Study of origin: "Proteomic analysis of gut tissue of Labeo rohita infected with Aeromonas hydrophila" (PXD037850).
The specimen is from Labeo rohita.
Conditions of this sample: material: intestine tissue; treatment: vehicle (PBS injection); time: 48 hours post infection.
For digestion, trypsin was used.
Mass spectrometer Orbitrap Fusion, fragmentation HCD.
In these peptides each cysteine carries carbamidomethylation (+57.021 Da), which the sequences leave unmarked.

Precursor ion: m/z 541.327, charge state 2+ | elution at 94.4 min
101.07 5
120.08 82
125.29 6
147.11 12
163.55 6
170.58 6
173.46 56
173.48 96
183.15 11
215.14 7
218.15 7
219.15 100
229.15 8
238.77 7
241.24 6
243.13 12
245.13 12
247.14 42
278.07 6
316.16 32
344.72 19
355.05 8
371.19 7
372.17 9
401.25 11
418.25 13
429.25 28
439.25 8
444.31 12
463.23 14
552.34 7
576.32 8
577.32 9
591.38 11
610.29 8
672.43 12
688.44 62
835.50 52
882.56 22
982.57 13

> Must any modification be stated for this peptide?
Negative.

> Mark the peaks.
147.11 -> y_1 +K, 444.31 -> y_4 +AII, 591.38 -> y_5 +F, 688.44 -> y_6 +P, 344.72 -> y_6²⁺, 835.50 -> y_7 +F, 418.25 -> y_7²⁺, 982.57 -> y_8 +F, 247.14 -> b_2 +VF, 219.15 -> a_2, 245.13 -> int FP, 316.16 -> int PFA, 429.25 -> int PFAI, 463.23 -> int FPFA, 120.08 -> imm. F

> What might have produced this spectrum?
VFFPFAIIK
Confidence: very strong

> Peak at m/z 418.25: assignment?
The ion observed at m/z 418.25 is y_7²⁺. It represents the last 7 residues (FPFAIIK), charge 2+.

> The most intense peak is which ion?
m/z 219.15 represents a_2, namely the first 2 residues (VF), charge 1+, minus CO.

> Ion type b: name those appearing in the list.
b2.